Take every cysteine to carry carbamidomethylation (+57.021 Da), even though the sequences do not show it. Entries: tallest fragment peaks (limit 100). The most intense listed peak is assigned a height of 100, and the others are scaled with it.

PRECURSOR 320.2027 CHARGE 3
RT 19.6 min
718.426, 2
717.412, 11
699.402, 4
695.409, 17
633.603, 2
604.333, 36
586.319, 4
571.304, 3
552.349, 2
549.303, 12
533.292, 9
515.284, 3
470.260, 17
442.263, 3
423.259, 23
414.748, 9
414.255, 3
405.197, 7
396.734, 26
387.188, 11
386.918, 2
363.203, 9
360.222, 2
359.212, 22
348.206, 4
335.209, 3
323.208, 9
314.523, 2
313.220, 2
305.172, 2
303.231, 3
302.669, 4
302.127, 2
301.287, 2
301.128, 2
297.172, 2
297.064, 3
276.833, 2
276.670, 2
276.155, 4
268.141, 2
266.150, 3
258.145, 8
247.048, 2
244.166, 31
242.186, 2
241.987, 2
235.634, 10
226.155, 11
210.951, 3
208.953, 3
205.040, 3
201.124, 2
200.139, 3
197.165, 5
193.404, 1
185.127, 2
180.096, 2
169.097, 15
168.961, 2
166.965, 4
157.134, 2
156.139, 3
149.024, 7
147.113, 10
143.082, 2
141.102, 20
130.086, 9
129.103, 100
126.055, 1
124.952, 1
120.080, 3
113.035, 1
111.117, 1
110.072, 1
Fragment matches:
147.113	y(1) +K
276.155	y(2) +E
405.197	y(3) +E
533.292	y(4) +K
604.333	y(5) +A
302.669	y(5)++
717.412	y(6) +I
359.212	y(6)++
423.259	y(7)++ +K
242.186	b(2) +LK
129.103	y(1)-H2O
130.086	y(1)-NH3
258.145	y(2)-H2O
387.188	y(3)-H2O
515.284	y(4)-H2O
586.319	y(5)-H2O
699.402	y(6)-H2O
414.255	y(7)-H2O++
414.748	y(7)-NH3++
314.523	p-NH3+++
313.220	internal KIA
442.263	internal IAKE
Ranked matches:
  LKIAKEEK	very strong
PTMs: none
Formula: C43H79N11O13
Calculated monoisotopic mass: 957.5859 Da
Matched intensity: 51%
Backbone bonds with an ion: 7 of 7
Order not fixed by the main ion series: none

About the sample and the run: The sample was sourced from Homo sapiens. Protein cleavage by trypsin. Fragmented using HCD.